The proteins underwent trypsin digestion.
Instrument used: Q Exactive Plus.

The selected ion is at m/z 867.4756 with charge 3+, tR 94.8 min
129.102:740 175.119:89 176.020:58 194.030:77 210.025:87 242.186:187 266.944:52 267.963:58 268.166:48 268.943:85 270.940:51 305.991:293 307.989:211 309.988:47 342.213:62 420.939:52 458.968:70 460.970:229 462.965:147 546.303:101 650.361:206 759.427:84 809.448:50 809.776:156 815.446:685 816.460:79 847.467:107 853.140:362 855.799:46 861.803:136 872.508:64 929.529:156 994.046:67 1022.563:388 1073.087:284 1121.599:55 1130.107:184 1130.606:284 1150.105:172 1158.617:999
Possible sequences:
  (carb)-LKGNTGENLLALLEGRLDNVVYR, probability 0.50
  LK(carb)GNTGENLLALLEGRLDNVVYR, probability 0.35
Measured neutral mass: 2599.405 Da
Interpreted peaks for the first candidate: 129.102 is a1; 175.119 is y1; 268.166 is b2-NH3; 342.213 is b3; 546.303 is y9 2+; 650.361 is y5; 759.427 is y13 2+; 815.446 is y22 3+; 861.803 is precursor-NH3 3+; 872.508 is y15 2+; 929.529 is y16 2+; 994.046 is y17 2+; 1022.563 is y18 2+; 1073.087 is y19 2+; 1121.599 is y20-NH3 2+; 1130.107 is y20 2+; 1130.606 is y20 2+ isotope; 1150.105 is y21-NH3 2+; 1158.617 is y21 2+